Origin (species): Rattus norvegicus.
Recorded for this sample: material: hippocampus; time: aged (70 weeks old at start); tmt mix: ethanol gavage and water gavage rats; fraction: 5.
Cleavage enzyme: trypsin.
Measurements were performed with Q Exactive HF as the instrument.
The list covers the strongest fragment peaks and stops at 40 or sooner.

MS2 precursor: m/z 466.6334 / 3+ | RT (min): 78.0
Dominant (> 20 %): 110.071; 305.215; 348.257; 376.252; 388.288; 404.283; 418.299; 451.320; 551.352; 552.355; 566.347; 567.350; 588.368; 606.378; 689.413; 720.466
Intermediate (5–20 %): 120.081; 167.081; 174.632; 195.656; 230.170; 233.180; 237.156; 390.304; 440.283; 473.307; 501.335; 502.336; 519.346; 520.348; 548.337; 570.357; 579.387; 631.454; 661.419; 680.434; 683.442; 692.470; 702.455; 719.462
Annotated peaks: 451.320 is y1, 566.347 is y2, 418.299 is b1, 519.346 is b2, 606.378 is b3, 719.462 is b4, 548.337 is y2-H2O, 661.419 is y3-H2O, 501.335 is b2-H2O, 588.368 is b3-H2O, 390.304 is a1, 305.215 is cleaved tag
First choice: [TMTpro]-ITSLLDK[TMTpro] (0.99)
Modifications: a TMTpro tag on the N-terminus and a TMTpro tag on K7
Error: -0.2 ppm
Backbone bonds with an ion: 6 of 6
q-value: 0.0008
Protein: Kalirin (Kalrn, P97924)
Location: 263-269
Species: Rattus norvegicus